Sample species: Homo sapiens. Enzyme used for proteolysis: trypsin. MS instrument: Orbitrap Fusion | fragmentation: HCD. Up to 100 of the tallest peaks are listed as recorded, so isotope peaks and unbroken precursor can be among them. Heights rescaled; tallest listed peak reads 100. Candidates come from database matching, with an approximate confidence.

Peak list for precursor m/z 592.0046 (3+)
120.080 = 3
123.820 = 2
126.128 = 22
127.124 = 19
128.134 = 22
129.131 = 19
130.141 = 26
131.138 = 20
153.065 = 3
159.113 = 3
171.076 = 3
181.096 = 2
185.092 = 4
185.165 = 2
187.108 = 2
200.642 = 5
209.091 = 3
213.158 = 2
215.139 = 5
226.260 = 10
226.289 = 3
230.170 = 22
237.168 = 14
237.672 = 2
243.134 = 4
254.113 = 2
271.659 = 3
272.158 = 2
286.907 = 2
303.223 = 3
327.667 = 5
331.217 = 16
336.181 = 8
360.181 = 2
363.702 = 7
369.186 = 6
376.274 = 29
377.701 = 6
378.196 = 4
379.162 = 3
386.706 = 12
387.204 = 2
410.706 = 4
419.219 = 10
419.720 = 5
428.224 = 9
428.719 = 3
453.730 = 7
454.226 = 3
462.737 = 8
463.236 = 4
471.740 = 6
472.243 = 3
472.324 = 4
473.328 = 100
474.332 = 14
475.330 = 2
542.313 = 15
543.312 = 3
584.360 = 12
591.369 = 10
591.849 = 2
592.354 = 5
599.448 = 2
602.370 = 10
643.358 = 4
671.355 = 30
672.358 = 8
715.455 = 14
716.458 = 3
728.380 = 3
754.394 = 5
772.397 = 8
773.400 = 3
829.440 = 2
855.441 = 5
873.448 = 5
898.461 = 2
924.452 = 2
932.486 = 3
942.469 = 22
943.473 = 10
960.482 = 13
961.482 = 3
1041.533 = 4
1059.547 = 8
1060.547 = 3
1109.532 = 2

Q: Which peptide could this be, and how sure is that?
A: (tmt)-TPNETTSVLEPK(tmt) [secure, 99%]

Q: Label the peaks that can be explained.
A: 126.128 [tag reporter] | 127.124 [tag reporter] | 128.134 [tag reporter] | 129.131 [tag reporter] | 130.141 [tag reporter] | 131.138 [tag reporter] | 159.113 [int SV-CO] | 185.165 [int VL-CO] | 187.108 [int SV] | 213.158 [int VL] | 215.139 [int LE-CO] | 230.170 [whole tag] | 237.168 [y2^2] | 237.672 [y2^2+i] | 243.134 [int LE] | 303.223 [a1] | 331.217 [b1] | 376.274 [y1] | 473.328 [y2] | 474.332 [y2+i] | 542.313 [b3] | 543.312 [b3+i] | 584.360 [y3-H2O] | 602.370 [y3] | 643.358 [a4] | 671.355 [b4] | 672.358 [b4+i] | 715.455 [y4] | 716.458 [y4+i] | 754.394 [b5-H2O] | 772.397 [b5] | 773.400 [b5+i] | 855.441 [b6-H2O] | 873.448 [b6] | 932.486 [a7] | 942.469 [b7-H2O] | 943.473 [b7-H2O+i] | 960.482 [b7] | 961.482 [b7+i] | 1041.533 [b8-H2O] | 1059.547 [b8] | 1060.547 [b8+i]